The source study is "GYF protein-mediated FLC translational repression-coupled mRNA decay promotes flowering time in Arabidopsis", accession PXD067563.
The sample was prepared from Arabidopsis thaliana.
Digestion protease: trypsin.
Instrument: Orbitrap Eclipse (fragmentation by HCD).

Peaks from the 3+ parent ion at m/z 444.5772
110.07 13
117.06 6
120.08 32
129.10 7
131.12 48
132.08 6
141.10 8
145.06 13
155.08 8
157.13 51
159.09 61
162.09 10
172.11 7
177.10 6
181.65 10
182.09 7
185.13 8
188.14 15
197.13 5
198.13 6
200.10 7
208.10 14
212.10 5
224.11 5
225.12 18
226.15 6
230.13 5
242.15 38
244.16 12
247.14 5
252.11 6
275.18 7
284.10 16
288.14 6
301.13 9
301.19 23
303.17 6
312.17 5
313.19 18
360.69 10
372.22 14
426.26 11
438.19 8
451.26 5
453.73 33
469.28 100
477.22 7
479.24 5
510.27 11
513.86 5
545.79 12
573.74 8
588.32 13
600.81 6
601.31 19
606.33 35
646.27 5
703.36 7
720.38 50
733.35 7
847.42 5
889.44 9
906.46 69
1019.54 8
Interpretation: LQALWNHPAGPK
How sure: uncertain
Next best: LQAIWNHPAGPK, uncertain
The sequence fits with Ile and with Leu.
Measured neutral mass: 1330.710 Da
Fragment assignments, taking the likeliest candidate:
110.07  H immonium
129.10  y1-H2O
155.08  int. GP
157.13  int. AL-CO
159.09  W immonium
172.11  int. QA-CO
185.13  int. AL
200.10  int. QA
224.11  int. NH-CO
225.12  b2-NH3
226.15  y2-H2O
242.15  b2
244.16  y2
252.11  int. NH
301.13  int. WN
301.19  y3
313.19  b3
360.69  y7²⁺
372.22  y4
438.19  int. WNH
453.73  y8²⁺
469.28  y5
510.27  y9²⁺
545.79  y10²⁺
601.31  y11-NH3²⁺
606.33  y6
703.36  y7-NH3
720.38  y7
889.44  y8-NH3
906.46  y8
1019.54  y9